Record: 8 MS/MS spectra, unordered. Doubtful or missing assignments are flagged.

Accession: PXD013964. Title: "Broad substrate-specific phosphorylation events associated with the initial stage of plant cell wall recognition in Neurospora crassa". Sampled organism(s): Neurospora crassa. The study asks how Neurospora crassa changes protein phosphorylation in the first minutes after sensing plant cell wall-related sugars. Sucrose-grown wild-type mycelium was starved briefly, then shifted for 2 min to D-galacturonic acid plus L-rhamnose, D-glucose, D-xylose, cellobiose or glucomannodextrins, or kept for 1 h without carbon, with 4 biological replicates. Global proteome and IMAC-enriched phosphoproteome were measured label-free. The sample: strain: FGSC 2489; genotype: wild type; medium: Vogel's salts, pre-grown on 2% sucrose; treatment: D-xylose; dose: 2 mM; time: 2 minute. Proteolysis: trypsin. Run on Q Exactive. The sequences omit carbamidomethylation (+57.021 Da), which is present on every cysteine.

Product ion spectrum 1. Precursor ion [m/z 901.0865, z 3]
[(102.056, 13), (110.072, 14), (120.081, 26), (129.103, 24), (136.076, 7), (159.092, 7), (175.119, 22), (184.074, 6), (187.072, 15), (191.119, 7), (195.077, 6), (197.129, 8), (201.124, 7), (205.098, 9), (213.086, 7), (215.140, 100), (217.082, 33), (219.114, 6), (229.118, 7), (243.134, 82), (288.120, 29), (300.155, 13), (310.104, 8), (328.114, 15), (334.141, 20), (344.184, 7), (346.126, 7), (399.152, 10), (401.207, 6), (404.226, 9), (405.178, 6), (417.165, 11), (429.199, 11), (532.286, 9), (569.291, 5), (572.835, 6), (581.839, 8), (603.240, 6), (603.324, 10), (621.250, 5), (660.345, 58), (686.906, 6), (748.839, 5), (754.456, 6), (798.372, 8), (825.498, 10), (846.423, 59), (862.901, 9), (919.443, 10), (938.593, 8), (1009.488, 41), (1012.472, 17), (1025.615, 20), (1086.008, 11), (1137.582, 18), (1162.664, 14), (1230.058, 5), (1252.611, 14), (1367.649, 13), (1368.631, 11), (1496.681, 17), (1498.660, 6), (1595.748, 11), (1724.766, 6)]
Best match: IETDAFGEIEVEDDKYWGAQTQR as its M+1 isotope, 0.99
Molecular formula: C118H174N30O43 | Monoisotopic mass: 2699.2351 Da | Protein match: fumarate hydratase (tca-14, Q7S3Z6)
Matched peaks: imm(E) = 102.056; imm(F) = 120.081; imm(Y) = 136.076; imm(W) = 159.092; y1 = 175.119; internal-DA = 187.072; internal-AF-CO = 191.119; internal-EV-CO = 201.124; internal-FG = 205.098; a2 = 215.140; internal-TD = 217.082; internal-AF = 219.114; internal-EV = 229.118; b2 = 243.134; internal-TDA = 288.120; internal-GEI = 300.155; internal-ETD-H2O = 328.114; internal-DAF = 334.141; b3 = 344.184; internal-ETD = 346.126; y3 = 404.226; internal-AFGE = 405.178; internal-ETDA = 417.165; internal-GEIE = 429.199; y4 = 532.286; y9^2 = 569.291; y5 = 603.324; y6 = 660.345; y12^2 = 748.839; y13^2 = 798.372; y7 = 846.423; y14^2 = 862.901; y15^2 = 919.443; y8 = 1009.488; y17^2 = 1012.472; y18^2 = 1086.008; y9 = 1137.582; y10 = 1252.611; y11 = 1367.649; y12 = 1496.681; y13 = 1595.748

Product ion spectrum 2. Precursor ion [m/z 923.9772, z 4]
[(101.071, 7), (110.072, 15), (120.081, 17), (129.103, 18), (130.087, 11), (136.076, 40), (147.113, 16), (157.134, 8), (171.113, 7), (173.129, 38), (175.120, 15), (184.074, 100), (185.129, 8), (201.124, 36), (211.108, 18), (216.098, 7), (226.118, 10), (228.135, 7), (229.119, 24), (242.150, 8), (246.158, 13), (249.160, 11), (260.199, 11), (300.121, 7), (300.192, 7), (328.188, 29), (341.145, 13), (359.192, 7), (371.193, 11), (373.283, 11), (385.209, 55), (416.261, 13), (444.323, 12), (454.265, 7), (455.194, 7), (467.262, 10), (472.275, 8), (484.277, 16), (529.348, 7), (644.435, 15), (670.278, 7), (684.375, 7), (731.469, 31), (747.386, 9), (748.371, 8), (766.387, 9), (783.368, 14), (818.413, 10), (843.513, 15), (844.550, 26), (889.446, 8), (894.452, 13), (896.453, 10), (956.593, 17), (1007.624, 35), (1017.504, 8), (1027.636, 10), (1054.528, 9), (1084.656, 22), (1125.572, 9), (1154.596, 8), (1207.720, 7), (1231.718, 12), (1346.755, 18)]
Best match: SLLGGGLGMGGATAPGADNTNLIDNSETVYISSLALLK as its M+2 isotope, 0.45; SLLGGGLGMGGATAPGADNTNLIDN(+0.98)SETVYISSLALLK as its M+1 isotope, 0.15; SLLGGGLGMGGATAPGADNTN(+0.98)LIDNSETVYISSLALLK as its M+1 isotope, 0.15; SLLGGGLGMGGATAPGADN(+0.98)TNLIDNSETVYISSLALLK as its M+1 isotope, 0.15
Protein match: 26S proteasome regulatory subunit RPN11 (rpn-11, Q7SEB1)
Matched peaks (best match): y1-H2O = 129.103; y1-NH3 = 130.087; imm(Y) = 136.076; y1 = 147.113; a2 = 173.129; b2 = 201.124; internal-APG = 226.118; internal-LGG = 228.135; y2 = 260.199; internal-PGAD = 341.145; internal-SSLA = 359.192; y3 = 373.283; y4 = 444.323; b6-H2O = 467.262; y6 = 644.435; y7 = 731.469; y8 = 844.550; y9 = 1007.624; b13-H2O = 1054.528; b14-H2O = 1125.572; y11 = 1207.720

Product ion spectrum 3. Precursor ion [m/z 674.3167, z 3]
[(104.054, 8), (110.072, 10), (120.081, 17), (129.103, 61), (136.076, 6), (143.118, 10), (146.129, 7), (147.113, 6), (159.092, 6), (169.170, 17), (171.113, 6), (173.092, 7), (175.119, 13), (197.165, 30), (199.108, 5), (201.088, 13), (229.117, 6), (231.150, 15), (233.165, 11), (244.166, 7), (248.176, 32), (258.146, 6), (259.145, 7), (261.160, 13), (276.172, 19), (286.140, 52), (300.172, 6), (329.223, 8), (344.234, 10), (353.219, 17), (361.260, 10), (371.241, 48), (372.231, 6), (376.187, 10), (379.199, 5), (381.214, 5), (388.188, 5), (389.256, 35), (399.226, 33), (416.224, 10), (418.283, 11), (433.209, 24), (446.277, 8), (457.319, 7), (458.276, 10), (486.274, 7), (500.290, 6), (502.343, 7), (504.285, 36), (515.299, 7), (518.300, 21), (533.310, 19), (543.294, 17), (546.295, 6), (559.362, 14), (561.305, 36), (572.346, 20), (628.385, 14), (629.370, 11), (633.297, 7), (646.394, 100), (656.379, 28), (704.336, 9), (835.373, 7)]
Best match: AANCGGVAVSGLEMAQ(+0.98)NSQR, 0.20; AANCGGVAVSGLEMAQN(+0.98)SQR, 0.15; AANCGGVAVSGLEMAQNSQ(+0.98)R, 0.15
Matched peaks (best match): imm(M) = 104.054; y1 = 175.119; y5 = 633.297; y6 = 704.336; y7 = 835.373

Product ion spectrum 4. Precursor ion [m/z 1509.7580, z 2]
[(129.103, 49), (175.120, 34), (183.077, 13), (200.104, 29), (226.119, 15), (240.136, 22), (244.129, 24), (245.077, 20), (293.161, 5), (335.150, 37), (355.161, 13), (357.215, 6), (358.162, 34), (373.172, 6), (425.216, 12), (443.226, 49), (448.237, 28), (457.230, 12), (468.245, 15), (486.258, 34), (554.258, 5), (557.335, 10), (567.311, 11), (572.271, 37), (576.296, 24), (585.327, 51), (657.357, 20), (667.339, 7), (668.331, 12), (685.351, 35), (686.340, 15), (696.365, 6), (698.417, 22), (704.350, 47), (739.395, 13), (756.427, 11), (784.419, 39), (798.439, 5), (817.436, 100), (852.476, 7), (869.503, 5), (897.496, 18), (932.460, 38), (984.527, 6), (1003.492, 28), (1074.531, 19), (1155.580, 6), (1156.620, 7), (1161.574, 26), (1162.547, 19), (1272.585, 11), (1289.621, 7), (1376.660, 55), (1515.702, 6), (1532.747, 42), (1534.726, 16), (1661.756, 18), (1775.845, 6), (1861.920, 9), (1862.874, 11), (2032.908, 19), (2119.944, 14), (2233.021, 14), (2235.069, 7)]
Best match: AQKDELVLSGNSLEGVSQSAADIQQICR as its M+2 isotope, 0.95; AQKDELVLSGN(+0.98)SLEGVSQSAADIQQICR as its M+1 isotope, 0.05
Molecular formula: C124H210N38O47S | Monoisotopic mass: 3015.4931 Da | Protein match: 60S ribosomal protein L9 (NCU02744, Q7SGA6)
Matched peaks (best match): y1 = 175.120; b2-NH3 = 183.077; b2 = 200.104; internal-KD = 244.129; internal-DE = 245.077; y2 = 335.150; internal-KDE-H2O = 355.161; internal-VLSG = 357.215; internal-DEL = 358.162; internal-KDE = 373.172; b4-H2O = 425.216; b4 = 443.226; y3 = 448.237; internal-DELV = 457.230; internal-KDEL = 486.258; b5-H2O = 554.258; b5 = 572.271; y4 = 576.296; a6 = 657.357; b6-H2O = 667.339; b6-NH3 = 668.331; b6 = 685.351; y5 = 704.350; a7 = 756.427; b7 = 784.419; y6 = 817.436; a8 = 869.503; b8 = 897.496; y7 = 932.460; b9 = 984.527; y8 = 1003.492; y9 = 1074.531; b11 = 1155.580; y10 = 1161.574; y11-NH3 = 1272.585; y11 = 1289.621; y12 = 1376.660; y14-NH3 = 1515.702; y14 = 1532.747; y17 = 1861.920

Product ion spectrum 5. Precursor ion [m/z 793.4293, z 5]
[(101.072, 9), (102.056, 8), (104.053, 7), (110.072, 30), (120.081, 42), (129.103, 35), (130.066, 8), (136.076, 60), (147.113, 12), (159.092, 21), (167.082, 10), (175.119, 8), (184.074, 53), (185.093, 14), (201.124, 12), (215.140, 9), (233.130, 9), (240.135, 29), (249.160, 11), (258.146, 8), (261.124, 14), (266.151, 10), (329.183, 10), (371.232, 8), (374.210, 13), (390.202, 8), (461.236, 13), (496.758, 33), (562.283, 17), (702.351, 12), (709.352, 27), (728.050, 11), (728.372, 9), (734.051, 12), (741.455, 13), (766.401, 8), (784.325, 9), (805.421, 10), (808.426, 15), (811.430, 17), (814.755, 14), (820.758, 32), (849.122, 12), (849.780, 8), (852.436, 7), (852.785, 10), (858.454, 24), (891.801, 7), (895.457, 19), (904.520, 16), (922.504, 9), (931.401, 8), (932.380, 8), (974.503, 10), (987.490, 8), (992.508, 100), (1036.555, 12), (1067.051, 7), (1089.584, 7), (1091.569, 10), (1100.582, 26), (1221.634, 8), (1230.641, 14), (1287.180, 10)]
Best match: EKALSAIQAIAQHSEVSAHVEPYLVALLPSVFTAAGDK as its M+2 isotope, 0.90
Molecular formula: C179H286N46O55 | Monoisotopic mass: 3960.0997 Da | Protein match: Elongation factor 3 (NCU07922, Q7S9Z6)
Matched peaks: imm(Q) = 101.072; a1 = 102.056; imm(H) = 110.072; imm(F) = 120.081; y1-H2O = 129.103; imm(Y) = 136.076; y1 = 147.113; internal-PS-H2O = 167.082; internal-PS = 185.093; internal-LS = 201.124; internal-PY-CO = 233.130; b2-H2O = 240.135; b2 = 258.146; internal-PY = 261.124; b3 = 329.183; internal-PYL = 374.210; y4 = 390.202; y5 = 461.236; y10^2 = 496.758; y6 = 562.283; y7 = 709.352; b21^3 = 734.051; b22^3 = 766.401; y8 = 808.426; b23^3 = 820.758; b24^3 = 858.454; y9 = 895.457; y10-H2O = 974.503; y10 = 992.508; b21-H2O^2 = 1091.569; b21^2 = 1100.582; b23-H2O^2 = 1221.634; b23^2 = 1230.641; b24^2 = 1287.180

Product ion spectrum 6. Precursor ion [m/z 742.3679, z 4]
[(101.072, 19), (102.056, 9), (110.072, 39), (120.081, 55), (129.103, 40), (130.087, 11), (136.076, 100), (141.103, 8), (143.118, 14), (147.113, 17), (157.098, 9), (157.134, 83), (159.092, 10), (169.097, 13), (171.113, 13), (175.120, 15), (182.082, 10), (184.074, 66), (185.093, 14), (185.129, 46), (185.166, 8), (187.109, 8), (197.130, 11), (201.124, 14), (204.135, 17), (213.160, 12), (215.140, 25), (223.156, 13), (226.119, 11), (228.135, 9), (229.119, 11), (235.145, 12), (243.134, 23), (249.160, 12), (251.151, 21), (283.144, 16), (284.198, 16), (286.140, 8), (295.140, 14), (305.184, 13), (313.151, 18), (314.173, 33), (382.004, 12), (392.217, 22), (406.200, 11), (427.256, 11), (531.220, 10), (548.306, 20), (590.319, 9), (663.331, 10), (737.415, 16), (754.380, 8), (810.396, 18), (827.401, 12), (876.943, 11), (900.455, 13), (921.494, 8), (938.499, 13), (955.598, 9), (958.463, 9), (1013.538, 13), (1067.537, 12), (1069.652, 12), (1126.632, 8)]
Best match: AIEIYFPSQYVEQSELEKFDGVSTGK as its M+2 isotope, 0.95
Molecular formula: C135H202N30O45 | Monoisotopic mass: 2963.4440 Da | Protein match: Hydroxymethylglutaryl-CoA synthase (NCU03922, Q1K5Z3)
Matched peaks: imm(Q) = 101.072; imm(E) = 102.056; imm(F) = 120.081; y1-H2O = 129.103; y1-NH3 = 130.087; imm(Y) = 136.076; y1 = 147.113; internal-GV = 157.098; a2 = 157.134; internal-PS = 185.093; b2 = 185.129; y2-NH3 = 187.109; internal-VE-CO = 201.124; y2 = 204.135; internal-IE-CO = 215.140; internal-VE = 229.119; internal-IE = 243.134; internal-PSQ-H2O = 295.140; y3 = 305.184; internal-PSQ = 313.151; b3 = 314.173; y4 = 392.217; internal-EIY = 406.200; b4 = 427.256; y6 = 548.306; b5 = 590.319; y7 = 663.331; y14-NH3^2 = 754.380; y8 = 810.396; y15^2 = 827.401; y16^2 = 876.943; y9 = 938.499; y17^2 = 958.463; y10 = 1067.537

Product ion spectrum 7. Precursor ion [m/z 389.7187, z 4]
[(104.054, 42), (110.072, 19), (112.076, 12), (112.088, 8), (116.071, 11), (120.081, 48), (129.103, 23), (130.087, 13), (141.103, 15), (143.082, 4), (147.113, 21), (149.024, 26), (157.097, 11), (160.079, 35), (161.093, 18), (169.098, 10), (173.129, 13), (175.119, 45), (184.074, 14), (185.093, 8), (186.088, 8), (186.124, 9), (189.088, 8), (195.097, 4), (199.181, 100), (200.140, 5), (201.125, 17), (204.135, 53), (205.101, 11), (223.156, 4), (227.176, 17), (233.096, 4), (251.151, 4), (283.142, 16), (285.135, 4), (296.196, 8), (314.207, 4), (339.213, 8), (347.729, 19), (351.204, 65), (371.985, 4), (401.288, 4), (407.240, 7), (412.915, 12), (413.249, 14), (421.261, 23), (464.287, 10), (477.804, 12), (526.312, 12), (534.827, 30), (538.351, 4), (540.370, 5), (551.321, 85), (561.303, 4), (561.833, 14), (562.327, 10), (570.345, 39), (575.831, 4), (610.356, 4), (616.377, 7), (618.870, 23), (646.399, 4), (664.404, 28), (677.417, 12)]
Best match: MTSPANLFHILRR, 0.99
Molecular formula: C69H114N22O17S | Monoisotopic mass: 1554.8453 Da | Protein match: 2-oxoglutarate dehydrogenase, mitochondrial (tca-7, Q7SC30)
Matched peaks: imm(M) = 104.054; imm(H) = 110.072; imm(R-NH3) = 112.088; imm(F) = 120.081; y1 = 175.119; a2 = 205.101; b2 = 233.096; internal-PAN = 283.142; y5-NH3^2 = 339.213; y5^2 = 347.729; y10^3 = 412.915; y10^3 13C = 413.249; y6^2 = 421.261; y7^2 = 477.804; y8-NH3^2 = 526.312; y8^2 = 534.827; y9-NH3^2 = 561.833; y9^2 = 570.345; y10-NH3^2 = 610.356; y10^2 = 618.870; y5-NH3 = 677.417

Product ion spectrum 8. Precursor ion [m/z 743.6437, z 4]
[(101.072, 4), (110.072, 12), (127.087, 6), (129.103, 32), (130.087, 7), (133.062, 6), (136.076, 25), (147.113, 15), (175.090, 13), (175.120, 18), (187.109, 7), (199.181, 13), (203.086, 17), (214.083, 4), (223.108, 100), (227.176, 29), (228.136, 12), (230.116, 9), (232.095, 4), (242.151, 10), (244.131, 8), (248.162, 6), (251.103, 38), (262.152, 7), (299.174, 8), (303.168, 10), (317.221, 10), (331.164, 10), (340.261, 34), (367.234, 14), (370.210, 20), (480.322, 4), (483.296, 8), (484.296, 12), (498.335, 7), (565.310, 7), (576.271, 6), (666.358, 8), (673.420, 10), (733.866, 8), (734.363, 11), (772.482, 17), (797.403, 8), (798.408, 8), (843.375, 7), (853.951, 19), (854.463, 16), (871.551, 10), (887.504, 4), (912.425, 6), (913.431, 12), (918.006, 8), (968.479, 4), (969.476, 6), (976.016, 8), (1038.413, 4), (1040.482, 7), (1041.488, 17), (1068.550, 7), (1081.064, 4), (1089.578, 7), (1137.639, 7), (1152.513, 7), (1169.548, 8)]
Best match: SYVSSGVINLDKPSNPSSHEVVAWIKR as its M+2 isotope, 0.65; SYVSSGVIN(+0.98)LDKPSNPSSHEVVAWIKR as its M+1 isotope, 0.25
Protein match: H/ACA ribonucleoprotein complex subunit CBF5 (NCU01290, Q1K6T3)
Matched peaks (best match): imm(H) = 110.072; imm(Y) = 136.076; y1 = 175.120; internal-SSG-H2O = 214.083; a2 = 223.108; internal-SSG = 232.095; internal-SGV = 244.131; b2 = 251.103; internal-VSSG = 331.164; y5 = 673.420; y6 = 772.482; y15^2 = 853.951; y7 = 871.551; y16^2 = 918.006; b20-NH3^2 = 1041.488; y9 = 1137.639